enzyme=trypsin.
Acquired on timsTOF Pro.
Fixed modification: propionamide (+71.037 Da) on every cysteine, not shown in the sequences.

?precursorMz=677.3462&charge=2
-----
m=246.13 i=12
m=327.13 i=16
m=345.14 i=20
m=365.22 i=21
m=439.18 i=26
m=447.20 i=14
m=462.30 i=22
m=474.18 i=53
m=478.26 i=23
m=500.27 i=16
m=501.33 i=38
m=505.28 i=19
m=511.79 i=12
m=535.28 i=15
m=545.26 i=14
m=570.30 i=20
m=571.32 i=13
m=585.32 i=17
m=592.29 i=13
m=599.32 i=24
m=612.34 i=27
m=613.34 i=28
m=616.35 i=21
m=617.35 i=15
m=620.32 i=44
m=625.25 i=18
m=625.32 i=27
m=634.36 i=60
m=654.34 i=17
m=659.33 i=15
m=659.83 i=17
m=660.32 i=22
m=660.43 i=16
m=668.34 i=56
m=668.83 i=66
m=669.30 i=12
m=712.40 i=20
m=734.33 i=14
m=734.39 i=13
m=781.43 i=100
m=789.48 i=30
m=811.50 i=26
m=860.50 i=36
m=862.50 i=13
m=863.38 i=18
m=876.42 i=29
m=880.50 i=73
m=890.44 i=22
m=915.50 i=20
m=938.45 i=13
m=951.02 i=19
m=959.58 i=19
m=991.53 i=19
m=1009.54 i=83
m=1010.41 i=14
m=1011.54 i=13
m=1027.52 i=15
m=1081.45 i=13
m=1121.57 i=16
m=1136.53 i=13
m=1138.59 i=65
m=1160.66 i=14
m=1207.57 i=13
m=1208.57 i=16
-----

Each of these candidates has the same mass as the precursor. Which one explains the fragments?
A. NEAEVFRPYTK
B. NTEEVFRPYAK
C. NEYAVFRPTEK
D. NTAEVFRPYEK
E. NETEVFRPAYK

Result: B, NTEEVFRPYAK. Matching the b and y ions to the spectrum gives 2 for A, 13 for B, 2 for C, 3 for D and 11 for E.

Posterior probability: 0.99
Fragment annotation: 781.43 [y6]; 1009.54 [y8]; 880.50 [y7]; 668.83 [precursor-NH3^2]; 1138.59 [y9]; 634.36 [y5]; 668.34 [precursor-H2O^2]; 474.18 [b4]; 620.32 [y10^2]; 876.42 [b7]; 478.26 [y4]; 345.14 [b3]; 991.53 [y8-H2O]; 505.28 [y8^2]; 1208.57 [b10 iso1]; 327.13 [b3-H2O]; 617.35 [y5-NH3]; 1136.53 [b9]; 1207.57 [b10]